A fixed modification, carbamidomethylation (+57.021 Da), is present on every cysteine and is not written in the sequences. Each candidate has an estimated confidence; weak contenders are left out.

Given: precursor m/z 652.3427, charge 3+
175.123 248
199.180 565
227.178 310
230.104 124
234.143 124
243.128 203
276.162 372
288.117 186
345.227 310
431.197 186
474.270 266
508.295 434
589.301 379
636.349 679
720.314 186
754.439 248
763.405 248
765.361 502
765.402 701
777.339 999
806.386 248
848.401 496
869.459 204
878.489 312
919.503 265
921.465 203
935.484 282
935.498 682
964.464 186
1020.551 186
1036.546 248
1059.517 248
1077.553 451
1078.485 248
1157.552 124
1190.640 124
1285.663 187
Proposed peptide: LLEYADTLTGLEQYAVR
ID confidence: 0.99
Modifications: none
Calculated mass: 1954.0048 Da
Precursor error: +0.8 ppm
Backbone bonds with an ion: 11 of 16
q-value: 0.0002
Species: Fasciola hepatica
Observed mass: 1954.006 Da
Marked peaks: y1+ = 175.123; a2+ = 199.180; b2+ = 227.178; y3+ = 345.227; y4+ = 508.295; y5+ = 636.349; y6+ = 765.402; b7+ = 806.386; y7+ = 878.489; y16++ = 921.465; y8+ = 935.498; b9+ = 1020.551; y9+ = 1036.546; b10-H2O+ = 1059.517; b10+ = 1077.553; b11+ = 1190.640

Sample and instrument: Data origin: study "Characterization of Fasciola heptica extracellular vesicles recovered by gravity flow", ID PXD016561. The sample material stems from Fasciola hepatica. Recorded for this sample: material: extracellular vesicles from excretory-secretory products; time: adult stage, 5 h culture; extract: gravity flow dialysis isolation. Proteins were cut into peptides with trypsin.